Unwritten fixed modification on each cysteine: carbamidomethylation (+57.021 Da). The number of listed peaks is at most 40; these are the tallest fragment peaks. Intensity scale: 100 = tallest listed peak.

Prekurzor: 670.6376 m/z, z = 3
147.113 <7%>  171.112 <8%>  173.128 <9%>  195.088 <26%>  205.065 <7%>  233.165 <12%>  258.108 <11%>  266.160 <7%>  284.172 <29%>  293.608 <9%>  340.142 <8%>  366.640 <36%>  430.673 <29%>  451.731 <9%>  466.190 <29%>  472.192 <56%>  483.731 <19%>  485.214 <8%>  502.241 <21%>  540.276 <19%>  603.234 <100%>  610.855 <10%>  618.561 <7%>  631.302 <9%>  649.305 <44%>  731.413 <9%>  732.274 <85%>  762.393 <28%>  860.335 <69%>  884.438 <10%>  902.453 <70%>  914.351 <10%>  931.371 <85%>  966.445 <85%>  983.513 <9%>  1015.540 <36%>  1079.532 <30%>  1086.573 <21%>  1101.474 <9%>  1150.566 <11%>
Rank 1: HGYNMEQALGM[Oxidation]LFW[Dioxidation]HK
ID confidence: 90%
Mass error: -0.7 ppm
Intensity explained: 94%
Cleavages seen: 13 of 15
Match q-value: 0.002
From protein: REST corepressor 1 (Rcor1, Q8CFE3)
Order not shown by the fragments: H1-G2, Y3-N4
Interpreted peaks: 147.113 is y1 | 171.112 is int. LG | 195.088 is b2 | 205.065 is int. GM[Oxidation] | 258.108 is int. EQ | 266.160 is y2-H2O | 284.172 is y2 | 293.608 is b5-NH3++ | 340.142 is b3-H2O | 366.640 is b6++ | 430.673 is b7++ | 451.731 is y7-CH4SO++ | 466.190 is b8++ | 472.192 is b4 | 483.731 is y7++ | 485.214 is y3-NH3 | 502.241 is y3 | 540.276 is y8++ | 603.234 is b5 | 631.302 is y10-NH3++ | 649.305 is y4 | 732.274 is b6 | 762.393 is y5 | 860.335 is b7 | 902.453 is y7-CH4SO | 914.351 is b8-NH3 | 931.371 is b8 | 966.445 is y7 | 1015.540 is y8-CH4SO | 1079.532 is y8 | 1086.573 is y9-CH4SO | 1101.474 is b10 | 1150.566 is y9

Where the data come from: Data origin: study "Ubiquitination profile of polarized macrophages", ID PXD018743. The sample analysed here came from Mus musculus. Recorded for this sample: material: macrophages; treatment: interleukin-4; extract: K-ε-GG ubiquitin remnant peptide enrichment. Protease for the digest: trypsin. Precursors were fragmented using HCD; instrument: Q Exactive.